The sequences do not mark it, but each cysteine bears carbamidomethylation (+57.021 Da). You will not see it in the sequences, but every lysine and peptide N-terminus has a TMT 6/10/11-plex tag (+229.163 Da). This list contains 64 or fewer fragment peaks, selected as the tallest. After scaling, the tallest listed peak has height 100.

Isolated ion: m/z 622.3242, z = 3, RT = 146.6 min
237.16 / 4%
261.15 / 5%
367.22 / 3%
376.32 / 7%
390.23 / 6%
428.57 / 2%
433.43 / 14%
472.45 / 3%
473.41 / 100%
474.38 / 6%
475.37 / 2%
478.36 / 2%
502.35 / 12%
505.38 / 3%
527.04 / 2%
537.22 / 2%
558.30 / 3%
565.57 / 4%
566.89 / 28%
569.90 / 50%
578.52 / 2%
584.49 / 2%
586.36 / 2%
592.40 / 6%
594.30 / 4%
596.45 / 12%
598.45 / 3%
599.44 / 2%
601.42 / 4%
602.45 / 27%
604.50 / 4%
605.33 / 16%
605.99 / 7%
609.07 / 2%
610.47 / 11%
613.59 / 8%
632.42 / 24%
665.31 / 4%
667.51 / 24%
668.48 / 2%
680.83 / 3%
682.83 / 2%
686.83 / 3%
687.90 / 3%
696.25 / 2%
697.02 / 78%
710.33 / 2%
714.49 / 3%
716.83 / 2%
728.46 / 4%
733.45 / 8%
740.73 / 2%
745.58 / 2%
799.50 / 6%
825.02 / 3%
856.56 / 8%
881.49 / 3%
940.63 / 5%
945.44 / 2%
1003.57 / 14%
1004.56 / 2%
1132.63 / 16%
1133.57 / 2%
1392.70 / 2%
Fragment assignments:
y1+ +K 376.32
y2+ +P 473.41
y2++ 237.16
y3+ +Q(deam) 602.45
y4+ +M 733.45
y4++ 367.22
y6++ +FE 505.38
b2+ +TF 478.36
b4+ +SY 728.46
b5+ +A 799.50
b6+ +G 856.56
b7+ +F 1003.57
b7++ 502.35
b8+ +E 1132.63
b8++ 566.89
b9++ +M 632.42
b10+ +Q(deam) 1392.70
b10++ 697.02
y2+ isotope 474.38
b7+ isotope 1004.56
b8+ isotope 1133.57
Peptide: TFSYAGFEMQ(deam)PK
Posterior probability: 98%

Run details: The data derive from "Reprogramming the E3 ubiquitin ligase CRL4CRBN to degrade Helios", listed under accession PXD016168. The sample under study is from Homo sapiens. Sample details: run type: fraction series; strain: Jurkat; material: cells; health: T-cell acute lymphoblastic leukemia cell line; time: 4 hours; tmt channels: vehicle (DMSO) x3, ALV1 1 µM, ALV2 1 µM; fraction: 16. Proteins were digested with trypsin. Instrument and fragmentation method: Orbitrap Fusion Lumos, CID. Fragments were measured at unit resolution, so match them within 0.5 m/z.